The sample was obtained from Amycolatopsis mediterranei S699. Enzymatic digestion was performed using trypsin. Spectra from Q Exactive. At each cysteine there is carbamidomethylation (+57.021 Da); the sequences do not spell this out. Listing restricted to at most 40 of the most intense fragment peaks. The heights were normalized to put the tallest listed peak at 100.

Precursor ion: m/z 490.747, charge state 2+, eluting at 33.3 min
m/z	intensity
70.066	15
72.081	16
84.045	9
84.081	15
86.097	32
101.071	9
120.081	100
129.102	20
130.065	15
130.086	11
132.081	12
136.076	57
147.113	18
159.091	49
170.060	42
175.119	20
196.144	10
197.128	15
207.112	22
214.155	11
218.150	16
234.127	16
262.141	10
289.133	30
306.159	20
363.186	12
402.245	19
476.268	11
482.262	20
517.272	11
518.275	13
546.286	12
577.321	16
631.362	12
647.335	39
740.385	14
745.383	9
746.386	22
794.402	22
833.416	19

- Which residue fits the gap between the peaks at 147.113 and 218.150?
  That is a gap of 71.037, so it matches alanine (A) (residue mass 71.037).

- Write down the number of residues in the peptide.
  8 residues.

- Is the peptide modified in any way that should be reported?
  Nope.

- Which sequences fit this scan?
  WFTAQEAK
Assignment confidence: 99%

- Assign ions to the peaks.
  * 147.113 = y1
* 218.150 = y2
* 546.286 = y5
* 647.335 = y6
* 794.402 = y7
* 129.102 = y1-H2O
* 130.086 = y1-NH3
* 306.159 = a2
* 84.045 = immonium E-H2O
* 84.081 = immonium K-NH3
* 101.071 = immonium Q
* 120.081 = immonium F
* 159.091 = immonium W

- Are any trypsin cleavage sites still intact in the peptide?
  There are none.

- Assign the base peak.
  The ion observed at m/z 120.081 is immonium F. It represents the immonium ion of phenylalanine.